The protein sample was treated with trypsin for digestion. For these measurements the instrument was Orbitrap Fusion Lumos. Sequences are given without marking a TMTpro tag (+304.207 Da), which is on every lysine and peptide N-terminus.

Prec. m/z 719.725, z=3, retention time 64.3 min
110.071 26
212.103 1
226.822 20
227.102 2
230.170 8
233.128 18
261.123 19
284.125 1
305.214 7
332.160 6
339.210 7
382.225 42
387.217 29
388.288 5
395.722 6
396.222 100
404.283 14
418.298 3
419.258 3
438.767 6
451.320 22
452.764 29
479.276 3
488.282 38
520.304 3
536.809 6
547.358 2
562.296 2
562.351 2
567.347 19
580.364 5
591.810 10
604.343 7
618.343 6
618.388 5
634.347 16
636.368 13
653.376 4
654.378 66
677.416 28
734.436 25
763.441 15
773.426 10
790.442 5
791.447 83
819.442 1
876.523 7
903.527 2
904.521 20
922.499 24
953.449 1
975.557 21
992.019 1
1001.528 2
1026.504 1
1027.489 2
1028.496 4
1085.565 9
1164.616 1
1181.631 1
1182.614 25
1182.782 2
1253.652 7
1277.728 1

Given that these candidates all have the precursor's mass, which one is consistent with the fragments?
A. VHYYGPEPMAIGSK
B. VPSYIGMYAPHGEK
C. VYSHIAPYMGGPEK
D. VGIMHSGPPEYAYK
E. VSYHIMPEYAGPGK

Best fit: C

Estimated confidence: firm, 99%
Assigned peaks:
396.222	b4++
654.378	b3+
488.282	b6++
452.764	b5++
387.217	b4-H2O++
677.416	y3+
110.071	immonium H
1182.614	y8+
734.436	y4+
922.499	y6+
451.320	y1+
975.557	b6+
904.521	b5+
261.123	int PY
567.347	b2+
233.128	int PY-CO
404.283	b1+
636.368	b3-H2O+
773.426	b4-H2O+
591.810	y8++
1085.565	y7+
339.210	y3++
305.214	whole tag
1253.652	y9+
876.523	a5+
536.809	b7++
332.160	int APY
618.343	b8++
580.364	y2+
479.276	b6-H2O++
562.351	y2-H2O+
227.102	int PE
284.125	int GPE
212.103	int GGP